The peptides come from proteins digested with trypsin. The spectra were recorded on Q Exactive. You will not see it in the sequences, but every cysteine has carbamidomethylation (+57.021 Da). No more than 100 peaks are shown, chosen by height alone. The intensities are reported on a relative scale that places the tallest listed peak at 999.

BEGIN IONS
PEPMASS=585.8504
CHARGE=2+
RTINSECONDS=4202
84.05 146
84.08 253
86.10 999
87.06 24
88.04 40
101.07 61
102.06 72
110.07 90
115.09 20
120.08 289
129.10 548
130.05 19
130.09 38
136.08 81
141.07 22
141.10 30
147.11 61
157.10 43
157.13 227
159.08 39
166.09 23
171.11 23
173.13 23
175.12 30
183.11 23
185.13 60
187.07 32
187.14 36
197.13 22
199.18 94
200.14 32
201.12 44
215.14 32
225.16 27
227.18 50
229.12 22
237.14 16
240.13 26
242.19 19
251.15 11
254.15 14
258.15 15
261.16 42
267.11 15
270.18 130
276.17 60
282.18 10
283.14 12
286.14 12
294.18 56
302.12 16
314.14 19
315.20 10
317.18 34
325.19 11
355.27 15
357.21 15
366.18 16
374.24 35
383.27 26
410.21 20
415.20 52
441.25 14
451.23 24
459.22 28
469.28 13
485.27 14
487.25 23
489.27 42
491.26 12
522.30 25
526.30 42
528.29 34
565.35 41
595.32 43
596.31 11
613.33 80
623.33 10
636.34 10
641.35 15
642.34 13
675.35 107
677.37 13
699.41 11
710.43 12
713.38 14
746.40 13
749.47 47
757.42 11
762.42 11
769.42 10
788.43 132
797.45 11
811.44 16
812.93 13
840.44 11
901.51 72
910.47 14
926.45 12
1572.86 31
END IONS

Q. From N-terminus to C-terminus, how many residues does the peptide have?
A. The peptide has 10 residues.

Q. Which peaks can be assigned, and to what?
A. 147.11 y1 +K | 261.16 y2 +N | 374.24 y3 +L | 489.27 y4 +D | 675.35 y5 +W | 788.43 y6 +L | 901.51 y7 +I | 157.10 b2 +GV | 270.18 b3 +I | 383.27 b4 +I | 797.45 b7 +LWD | 130.09 y1-NH3 | 357.21 y3-NH3 | 129.10 a2 | 242.19 a3 | 355.27 a4 | 199.18 II-CO internal | 201.12 DL-CO internal | 227.18 II internal | 229.12 DL internal | 302.12 WD internal | 415.20 LWD internal | 528.29 ILWD internal | 84.08 Imm-K-NH3 | 86.10 Imm-L/I | 87.06 Imm-N | 88.04 Imm-D

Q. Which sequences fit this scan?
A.
1) GVIILWDLNK (secure, 99%)